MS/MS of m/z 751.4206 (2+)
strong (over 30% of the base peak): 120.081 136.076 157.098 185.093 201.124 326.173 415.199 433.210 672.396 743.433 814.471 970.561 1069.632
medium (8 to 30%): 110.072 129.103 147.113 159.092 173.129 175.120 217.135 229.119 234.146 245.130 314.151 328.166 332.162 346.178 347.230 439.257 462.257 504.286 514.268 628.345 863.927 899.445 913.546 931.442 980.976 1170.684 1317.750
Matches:
- SPFTVGVAAPLDLSK (confidence 0.99)
Modified residues: none | Molecular formula: C69H112N16O21 | Bonds covered: 12 of 14 | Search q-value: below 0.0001 | Protein match: Filamin-B (FLNB, O75369) | Residues: 932-946 | Order taken from the database: S1-P2, P10-L11
Peak annotations:
120.081  Imm-F
129.103  y(1)-H2O
147.113  y(1)
157.098  a(2)
173.129  int TV-CO
185.093  b(2)
201.124  int TV
217.135  int PF-CO
229.119  int LD
234.146  y(2)
245.130  int PF
314.151  b(3)-H2O
326.173  int PLD
328.166  int PFT-H2O
332.162  b(3)
346.178  int PFT
347.230  y(3)
415.199  b(4)-H2O
433.210  b(4)
439.257  int PLDL
462.257  y(4)
514.268  b(5)-H2O
672.396  y(6)
743.433  y(7)
814.471  y(8)
913.546  y(9)
970.561  y(10)
1069.632  y(11)
1170.684  y(12)
1317.750  y(13)

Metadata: Sample species: Homo sapiens. Sample conditions: material: integrin adhesion complexes from keratinocytes; time: 72 h culture; extract: DTBP-crosslinked integrin adhesion complex isolation, in-gel trypsin digestion. Digestion of the proteins employed trypsin. The measurements were made on Q Exactive HF.